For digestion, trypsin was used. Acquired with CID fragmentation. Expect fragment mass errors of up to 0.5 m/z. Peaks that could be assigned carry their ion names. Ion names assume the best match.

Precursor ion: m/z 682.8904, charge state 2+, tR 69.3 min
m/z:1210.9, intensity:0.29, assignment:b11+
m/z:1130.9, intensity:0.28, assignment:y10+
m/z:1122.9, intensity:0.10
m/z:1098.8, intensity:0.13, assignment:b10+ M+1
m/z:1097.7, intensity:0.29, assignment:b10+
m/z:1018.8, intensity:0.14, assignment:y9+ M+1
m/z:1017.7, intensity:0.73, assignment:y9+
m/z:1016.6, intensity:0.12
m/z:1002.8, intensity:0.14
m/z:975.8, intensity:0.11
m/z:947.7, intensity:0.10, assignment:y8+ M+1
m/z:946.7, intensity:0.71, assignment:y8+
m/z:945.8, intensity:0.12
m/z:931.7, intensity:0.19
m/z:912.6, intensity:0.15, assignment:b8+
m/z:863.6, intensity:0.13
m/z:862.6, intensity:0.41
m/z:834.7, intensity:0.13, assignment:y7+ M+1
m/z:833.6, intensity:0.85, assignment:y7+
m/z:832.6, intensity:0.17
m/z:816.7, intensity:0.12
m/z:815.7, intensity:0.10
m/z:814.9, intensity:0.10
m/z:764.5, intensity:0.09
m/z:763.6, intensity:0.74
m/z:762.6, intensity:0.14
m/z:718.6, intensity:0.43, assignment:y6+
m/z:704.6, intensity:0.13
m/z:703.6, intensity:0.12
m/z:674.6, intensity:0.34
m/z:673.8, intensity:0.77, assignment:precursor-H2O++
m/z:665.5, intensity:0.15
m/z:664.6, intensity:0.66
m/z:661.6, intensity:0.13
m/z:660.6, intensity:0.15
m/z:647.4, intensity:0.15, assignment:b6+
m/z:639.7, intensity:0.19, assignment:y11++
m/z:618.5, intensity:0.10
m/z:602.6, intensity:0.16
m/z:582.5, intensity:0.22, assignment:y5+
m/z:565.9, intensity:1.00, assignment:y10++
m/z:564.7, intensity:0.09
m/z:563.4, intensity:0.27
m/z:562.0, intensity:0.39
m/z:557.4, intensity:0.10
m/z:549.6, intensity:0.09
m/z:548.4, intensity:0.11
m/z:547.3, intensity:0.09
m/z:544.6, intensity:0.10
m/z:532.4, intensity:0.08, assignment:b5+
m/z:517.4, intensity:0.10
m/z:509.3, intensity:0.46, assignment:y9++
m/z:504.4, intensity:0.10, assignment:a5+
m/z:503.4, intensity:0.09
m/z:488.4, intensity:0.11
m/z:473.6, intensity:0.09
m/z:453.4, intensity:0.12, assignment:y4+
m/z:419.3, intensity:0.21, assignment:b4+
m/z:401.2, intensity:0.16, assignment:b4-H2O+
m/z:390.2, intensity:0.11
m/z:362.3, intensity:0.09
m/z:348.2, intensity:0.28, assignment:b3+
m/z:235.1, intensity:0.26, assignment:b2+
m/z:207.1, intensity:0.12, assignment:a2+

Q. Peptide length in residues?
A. Its length is 12 residues.

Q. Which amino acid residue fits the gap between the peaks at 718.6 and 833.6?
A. The separation is 115.0, consistent with aspartate (D) at residue mass 115.0.

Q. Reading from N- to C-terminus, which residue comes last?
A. K (lysine).

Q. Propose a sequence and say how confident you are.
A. SFLALDK[Label:13C(6)15N(2)]ENAIK[Label:13C(6)15N(2)]
Estimated probability: 99%
Also possible: none in contention

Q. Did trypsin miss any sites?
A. None.

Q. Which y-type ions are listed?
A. y4, y5, y6, y7, y8, y9, y10 and y11.

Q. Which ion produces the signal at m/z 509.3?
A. The identity of the m/z 509.3 peak is y9++: the last 9 residues (ALDKENAIK), charge 2+.

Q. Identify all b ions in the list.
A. b2, b3, b4, b5, b6, b8, b10 and b11.